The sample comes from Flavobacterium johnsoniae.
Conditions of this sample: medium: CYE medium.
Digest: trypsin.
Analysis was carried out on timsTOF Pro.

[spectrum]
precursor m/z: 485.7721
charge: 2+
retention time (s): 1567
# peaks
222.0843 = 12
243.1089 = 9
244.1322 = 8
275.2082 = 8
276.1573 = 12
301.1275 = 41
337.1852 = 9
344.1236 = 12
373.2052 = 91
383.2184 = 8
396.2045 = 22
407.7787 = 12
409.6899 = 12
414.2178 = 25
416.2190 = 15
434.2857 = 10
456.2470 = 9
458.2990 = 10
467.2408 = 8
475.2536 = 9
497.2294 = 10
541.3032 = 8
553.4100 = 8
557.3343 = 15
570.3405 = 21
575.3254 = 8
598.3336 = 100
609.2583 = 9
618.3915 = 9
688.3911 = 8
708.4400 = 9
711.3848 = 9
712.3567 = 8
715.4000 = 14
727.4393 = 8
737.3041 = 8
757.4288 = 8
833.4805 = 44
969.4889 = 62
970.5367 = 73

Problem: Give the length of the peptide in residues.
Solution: Length: 8 residues.

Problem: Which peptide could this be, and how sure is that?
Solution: HYIALPEK (0.98)

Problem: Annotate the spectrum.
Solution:
ion	m/z
y(2)	276.1573
y(3)	373.2052
y(5)	557.3343
y(7)	833.4805
b(2)	301.1275
b(3)	414.2178
b(5)	598.3336
b(3)-H2O	396.2045
b(4)-H2O	467.2408
a(5)	570.3405
precursor	970.5367

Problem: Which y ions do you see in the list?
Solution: y2, y3, y5 and y7.